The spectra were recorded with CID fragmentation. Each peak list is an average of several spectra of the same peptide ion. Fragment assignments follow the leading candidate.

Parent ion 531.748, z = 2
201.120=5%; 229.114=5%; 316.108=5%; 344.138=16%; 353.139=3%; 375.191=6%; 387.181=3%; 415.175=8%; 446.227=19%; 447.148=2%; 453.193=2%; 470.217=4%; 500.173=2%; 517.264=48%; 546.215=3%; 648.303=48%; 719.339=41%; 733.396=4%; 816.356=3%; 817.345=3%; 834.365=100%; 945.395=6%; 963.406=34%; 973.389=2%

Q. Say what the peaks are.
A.
375.191: y3 +AER
446.227: y4 +A
517.264: y5 +A
648.303: y6 +M
719.339: y7 +A
834.365: y8 +D
963.406: y9 +E
229.114: b2 +VE
344.138: b3 +D
415.175: b4 +A
546.215: b5 +M
816.356: y8-H2O
817.345: y8-NH3
945.395: y9-H2O
201.120: a2
387.181: a4
316.108: int(EDA)
447.148: int(EDAM)

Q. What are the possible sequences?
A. VEDAMAAAER - secure

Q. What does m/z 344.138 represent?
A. The ion at m/z 344.138 is b3, corresponding to the first 3 residues (VED), charge 1+.

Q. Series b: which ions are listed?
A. b2, b3, b4 and b5.

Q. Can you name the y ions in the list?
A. y3, y4, y5, y6, y7, y8 and y9.